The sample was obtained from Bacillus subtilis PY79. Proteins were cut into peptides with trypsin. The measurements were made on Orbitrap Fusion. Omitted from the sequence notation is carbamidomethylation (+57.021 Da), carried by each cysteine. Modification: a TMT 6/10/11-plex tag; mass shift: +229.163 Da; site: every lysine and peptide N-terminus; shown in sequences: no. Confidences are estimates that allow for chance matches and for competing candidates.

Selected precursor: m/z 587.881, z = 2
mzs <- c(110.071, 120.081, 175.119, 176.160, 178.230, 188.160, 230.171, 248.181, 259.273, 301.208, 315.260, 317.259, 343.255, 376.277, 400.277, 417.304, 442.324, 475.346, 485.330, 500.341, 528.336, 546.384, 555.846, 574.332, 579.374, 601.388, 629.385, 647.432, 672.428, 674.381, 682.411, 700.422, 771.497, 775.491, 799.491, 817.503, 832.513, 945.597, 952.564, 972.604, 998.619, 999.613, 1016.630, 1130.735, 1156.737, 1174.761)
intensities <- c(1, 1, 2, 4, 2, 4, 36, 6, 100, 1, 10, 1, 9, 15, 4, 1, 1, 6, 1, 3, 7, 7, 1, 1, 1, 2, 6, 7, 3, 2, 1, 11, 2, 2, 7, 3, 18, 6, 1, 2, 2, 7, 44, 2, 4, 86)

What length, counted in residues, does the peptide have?
It contains 7 residues.

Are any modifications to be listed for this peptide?
The answer is no.

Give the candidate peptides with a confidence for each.
  IGQTAVK [99%]

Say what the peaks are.
y1 376.28 | y2 475.35 | y3 546.38 | y4 647.43 | y5 775.49 | y6 832.51 | b1 343.26 | b2 400.28 | b3 528.34 | b4 629.39 | b5 700.42 | b6 799.49 | b5-H2O 682.41 | a1 315.26 | a3 500.34 | a4 601.39 | a5 672.43 | a6 771.50 | prec-NH3²⁺ 579.37 | prec 1174.76 | intact tag 230.17

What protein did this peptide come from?
Biotin carboxylase 2 (accC2, O34544), residues 255 to 261.